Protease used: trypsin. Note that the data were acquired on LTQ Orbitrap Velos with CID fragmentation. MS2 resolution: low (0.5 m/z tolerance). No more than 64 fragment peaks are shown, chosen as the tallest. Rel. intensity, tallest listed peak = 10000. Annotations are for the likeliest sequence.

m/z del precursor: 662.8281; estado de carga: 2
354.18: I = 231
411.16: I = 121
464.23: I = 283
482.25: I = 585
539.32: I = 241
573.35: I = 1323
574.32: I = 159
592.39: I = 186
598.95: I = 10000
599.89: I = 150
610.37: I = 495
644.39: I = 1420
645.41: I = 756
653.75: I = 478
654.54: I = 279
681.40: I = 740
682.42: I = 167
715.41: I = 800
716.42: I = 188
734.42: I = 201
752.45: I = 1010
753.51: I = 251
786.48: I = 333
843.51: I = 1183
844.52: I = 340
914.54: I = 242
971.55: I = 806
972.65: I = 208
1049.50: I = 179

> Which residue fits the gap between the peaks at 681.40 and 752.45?
The interval measures 71.05 and matches alanine (A), residue mass 71.04.

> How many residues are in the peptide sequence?
A total of 16 residues.

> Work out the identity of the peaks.
mz,ion
598.95,y14²⁺
644.39,y6
573.35,y5
843.51,y9
752.45,b11
971.55,y11
715.41,y7
645.41,y6 13C
681.40,b10
482.25,b7
610.37,b9
844.52,y9 13C
786.48,y8
464.23,b7-H2O
753.51,b11 13C
914.54,y10
539.32,b8
354.18,b5
972.65,y11 13C
734.42,b11-H2O
716.42,y7 13C
592.39,b9-H2O
1049.50,b14
682.42,b10 13C
574.32,y5 13C

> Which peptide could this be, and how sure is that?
{"GAPGAGAGAAAPAEEK": "99%"}

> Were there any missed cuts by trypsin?
Zero.

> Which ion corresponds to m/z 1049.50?
m/z 1049.50 is identified as b14, representing the first 14 residues (GAPGAGAGAAAPAE), charge 1+.

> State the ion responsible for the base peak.
You are looking at y14²⁺ at m/z 598.95, which corresponds to the last 14 residues (PGAGAGAAAPAEEK), charge 2+.